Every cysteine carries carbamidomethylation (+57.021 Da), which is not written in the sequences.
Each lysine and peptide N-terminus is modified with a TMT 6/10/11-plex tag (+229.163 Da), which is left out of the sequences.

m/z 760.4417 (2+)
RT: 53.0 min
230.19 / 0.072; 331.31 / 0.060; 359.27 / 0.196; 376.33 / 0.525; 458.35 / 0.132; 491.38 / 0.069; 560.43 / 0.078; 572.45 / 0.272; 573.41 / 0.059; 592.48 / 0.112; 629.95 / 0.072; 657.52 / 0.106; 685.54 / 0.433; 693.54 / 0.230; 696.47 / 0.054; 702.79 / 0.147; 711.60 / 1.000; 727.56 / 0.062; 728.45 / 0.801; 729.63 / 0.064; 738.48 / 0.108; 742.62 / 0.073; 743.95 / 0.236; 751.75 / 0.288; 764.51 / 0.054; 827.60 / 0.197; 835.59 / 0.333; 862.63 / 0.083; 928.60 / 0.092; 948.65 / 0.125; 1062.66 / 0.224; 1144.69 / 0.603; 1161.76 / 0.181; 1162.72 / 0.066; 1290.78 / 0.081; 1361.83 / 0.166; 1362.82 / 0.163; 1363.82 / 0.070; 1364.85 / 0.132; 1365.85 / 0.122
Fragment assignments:
a1: 331.31
b1: 359.27
y1: 376.33
b2: 458.35
y2: 491.38
b3: 572.45
b3 M+1: 573.41
y3: 592.48
a4: 657.52
b4: 685.54
y4: 693.54
b5-H2O: 738.48
precursor-H2O++: 751.75
y5: 764.51
b6: 827.60
y6: 835.59
b7: 928.60
y7: 948.65
y8: 1062.66
b9: 1144.69
y9: 1161.76
y9 M+1: 1162.72
Peptide: EVNLAATTDK
Conf.: confident
Mods: only the fixed ones
Molecular formula: C60[13C]8H116N14[15N]2O22
Calculated monoisotopic mass: 1518.8659 Da
Precursor error: +1.9 ppm
Intensity explained: 56%
Bonds covered: 9 of 9
Taxon: Homo sapiens
Observed mass: 1518.869 Da
Residues whose order the peaks leave open: none

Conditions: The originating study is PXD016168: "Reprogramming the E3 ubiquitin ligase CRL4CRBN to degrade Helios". The sample was prepared from Homo sapiens. The sample: run type: fraction series; strain: Jurkat; material: cells; health: T-cell acute lymphoblastic leukemia cell line; time: 4 hours; tmt channels: vehicle (DMSO) x3, ALV1 1 µM, ALV2 1 µM; fraction: 11. The peptides result from digestion with trypsin. Spectra from Orbitrap Fusion Lumos, fragmentation method CID. Fragments were measured at unit resolution, so match them within 0.5 m/z.